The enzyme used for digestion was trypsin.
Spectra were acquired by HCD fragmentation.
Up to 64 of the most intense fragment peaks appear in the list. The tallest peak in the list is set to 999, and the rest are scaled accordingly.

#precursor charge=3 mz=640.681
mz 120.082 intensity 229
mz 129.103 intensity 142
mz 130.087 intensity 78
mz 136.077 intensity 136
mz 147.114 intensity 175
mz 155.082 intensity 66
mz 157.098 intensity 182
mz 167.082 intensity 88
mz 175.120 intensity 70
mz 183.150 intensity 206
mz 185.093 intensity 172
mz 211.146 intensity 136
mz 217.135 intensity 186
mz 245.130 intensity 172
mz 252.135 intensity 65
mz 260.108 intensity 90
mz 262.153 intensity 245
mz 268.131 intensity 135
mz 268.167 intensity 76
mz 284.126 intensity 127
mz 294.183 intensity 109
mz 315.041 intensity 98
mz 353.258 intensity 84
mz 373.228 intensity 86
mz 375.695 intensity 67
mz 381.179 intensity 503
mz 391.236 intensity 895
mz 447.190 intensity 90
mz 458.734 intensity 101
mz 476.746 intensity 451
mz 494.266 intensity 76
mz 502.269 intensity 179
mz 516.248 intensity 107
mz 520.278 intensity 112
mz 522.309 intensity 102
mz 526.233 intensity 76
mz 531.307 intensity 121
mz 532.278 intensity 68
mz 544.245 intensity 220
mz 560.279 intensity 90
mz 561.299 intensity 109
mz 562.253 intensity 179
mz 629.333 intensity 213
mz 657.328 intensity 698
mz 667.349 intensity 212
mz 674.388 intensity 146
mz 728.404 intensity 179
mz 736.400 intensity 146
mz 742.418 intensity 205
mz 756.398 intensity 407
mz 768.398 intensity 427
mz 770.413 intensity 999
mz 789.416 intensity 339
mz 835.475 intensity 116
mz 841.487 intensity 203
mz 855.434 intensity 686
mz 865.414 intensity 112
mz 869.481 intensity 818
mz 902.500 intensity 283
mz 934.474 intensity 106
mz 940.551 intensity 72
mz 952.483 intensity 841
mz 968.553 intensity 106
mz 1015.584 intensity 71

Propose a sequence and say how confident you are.
  LPPGEYLVVPSTFEPFK (99%)

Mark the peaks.
imm. F = 120.082 | y1-H2O = 129.103 | y1-NH3 = 130.087 | imm. Y = 136.077 | y1 = 147.114 | int(PG) = 155.082 | int(PS-CO) = 157.098 | int(PS-H2O) = 167.082 | a2 = 183.150 | int(PS) = 185.093 | b2 = 211.146 | int(PF-CO) = 217.135 | int(PF) = 245.130 | int(PPG) = 252.135 | int(PGE) = 284.126 | y2 = 294.183 | y3-H2O = 373.228 | y6-H2O^2 = 375.695 | int(PPGE) = 381.179 | y3 = 391.236 | int(PGEY) = 447.190 | y8^2 = 476.746 | b5 = 494.266 | y4-H2O = 502.269 | y4 = 520.278 | int(PPGEY) = 544.245 | int(PSTFE) = 562.253 | a6 = 629.333 | b6 = 657.328 | y5 = 667.349 | a7 = 742.418 | y6 = 768.398 | b7 = 770.413 | a8 = 841.487 | y7 = 855.434 | b8 = 869.481 | y8-H2O = 934.474 | a9 = 940.551 | y8 = 952.483 | b9 = 968.553

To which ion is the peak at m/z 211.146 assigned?
That peak, m/z 211.146, is b2: the first 2 residues (LP), charge 1+.

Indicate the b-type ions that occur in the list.
b2, b5, b6, b7, b8 and b9.